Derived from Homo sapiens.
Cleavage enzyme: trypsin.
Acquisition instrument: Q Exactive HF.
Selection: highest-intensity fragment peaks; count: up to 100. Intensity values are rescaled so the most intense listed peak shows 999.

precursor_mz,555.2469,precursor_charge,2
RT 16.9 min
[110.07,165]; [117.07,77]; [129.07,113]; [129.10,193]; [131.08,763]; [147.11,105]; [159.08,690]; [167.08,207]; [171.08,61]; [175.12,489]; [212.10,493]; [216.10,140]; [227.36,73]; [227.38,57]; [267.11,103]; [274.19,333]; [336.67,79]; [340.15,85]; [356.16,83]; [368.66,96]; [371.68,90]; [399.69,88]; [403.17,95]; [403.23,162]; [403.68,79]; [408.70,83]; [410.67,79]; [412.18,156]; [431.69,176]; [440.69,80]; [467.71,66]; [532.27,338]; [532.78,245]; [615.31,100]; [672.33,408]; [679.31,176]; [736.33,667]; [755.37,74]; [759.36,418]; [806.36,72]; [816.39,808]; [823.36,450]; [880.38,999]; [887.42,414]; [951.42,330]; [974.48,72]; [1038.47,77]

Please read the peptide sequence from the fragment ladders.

The precursor ion at m/z 555.2469 carries charge 2+, so its neutral mass is 1108.479 Da.

y ladder, starting at 19.018 for water plus a proton, read from the C-terminus:
y1 175.12: +156.10 = R
y2 274.19: +99.07 = V
y3 403.23: +129.04 = E
y4 532.27: +129.04 = E
y5 679.31: +147.04 = M(+15.99)
y6 736.33: +57.02 = G
y7 823.36: +87.03 = S
y8 880.38: +57.02 = G
y9 951.42: +71.04 = A
MH+ minus the last y ion: 158.07 = a mass that would fit A + S, or G + T

Sequence with mass gaps: [158.07]AGSGM[Oxidation]EEVR.

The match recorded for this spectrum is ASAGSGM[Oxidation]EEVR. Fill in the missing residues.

- AS: calculated 158.069, observed 158.07
Total: 1108.482 Da calculated, 1108.479 Da from the precursor.

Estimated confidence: 99%
Fragment annotation: int AG at 129.07; a2 at 131.08; b2 at 159.08; y1 at 175.12; b3-H2O at 212.10; int SAG at 216.10; y2 at 274.19; y6-CH4SO²⁺ at 336.67; y5²⁺ at 340.15; b5-H2O at 356.16; y6²⁺ at 368.66; y7-H2O²⁺ at 403.17; y3 at 403.23; y8-CH4SO²⁺ at 408.70; y7²⁺ at 412.18; y8-H2O²⁺ at 431.69; y8²⁺ at 440.69; y4 at 532.27; y5-CH4SO at 615.31; y6-CH4SO at 672.33; y5 at 679.31; y6 at 736.33; y7-CH4SO at 759.36; y8-CH4SO at 816.39; y7 at 823.36; y8 at 880.38; y9-CH4SO at 887.42; y9 at 951.42